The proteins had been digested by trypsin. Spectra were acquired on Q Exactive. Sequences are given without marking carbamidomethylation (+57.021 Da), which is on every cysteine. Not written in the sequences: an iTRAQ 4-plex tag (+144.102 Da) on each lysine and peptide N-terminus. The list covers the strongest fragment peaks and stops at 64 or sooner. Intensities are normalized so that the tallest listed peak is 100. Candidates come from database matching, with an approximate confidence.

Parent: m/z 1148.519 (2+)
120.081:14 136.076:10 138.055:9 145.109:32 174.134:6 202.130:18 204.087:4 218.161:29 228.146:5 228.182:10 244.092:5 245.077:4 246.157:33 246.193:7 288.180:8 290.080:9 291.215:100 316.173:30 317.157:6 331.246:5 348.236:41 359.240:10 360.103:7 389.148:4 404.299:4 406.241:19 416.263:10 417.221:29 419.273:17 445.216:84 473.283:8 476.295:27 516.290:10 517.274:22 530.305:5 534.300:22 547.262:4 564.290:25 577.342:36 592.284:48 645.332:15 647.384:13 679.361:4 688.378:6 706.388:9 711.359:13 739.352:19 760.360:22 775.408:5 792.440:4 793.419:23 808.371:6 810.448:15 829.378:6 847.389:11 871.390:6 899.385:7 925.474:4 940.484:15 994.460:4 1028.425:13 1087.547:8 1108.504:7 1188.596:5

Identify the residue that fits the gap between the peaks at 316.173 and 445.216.
The gap is 129.043, which matches glutamate (E), residue mass 129.043.

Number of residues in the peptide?
16 residues.

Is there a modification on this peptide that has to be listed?
No, none to report.

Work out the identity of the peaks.
y1+ +K (291.215) | y2+ +D (406.241) | y3+ +Q (534.300) | y4+ +I (647.384) | y5+ +Y (810.448) | y6+ +D (925.474) | b1+ +G (202.130) | b2+ +N (316.173) | b3+ +E (445.216) | b4+ +F (592.284) | b5+ +F (739.352) | b6+ +C (899.385) | b7+ +E (1028.425) | y3-H2O+ (516.290) | y3-NH3+ (517.274) | y5-H2O+ (792.440) | y5-NH3+ (793.419) | a1+ (174.134) | a2+ (288.180) | a3+ (417.221) | a4+ (564.290) | a5+ (711.359) | a6+ (871.390) | internal NE (244.092) | internal DE (245.077) | internal CE (290.080) | internal DED (360.103) | internal CEV (389.148) | immonium F (120.081) | immonium Y (136.076) | cleaved tag (145.109)

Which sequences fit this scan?
GNEFFCEVDEDYIQDK
Conf.: very strong

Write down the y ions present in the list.
y1, y2, y3, y4, y5 and y6.

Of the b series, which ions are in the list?
b1, b2, b3, b4, b5, b6 and b7.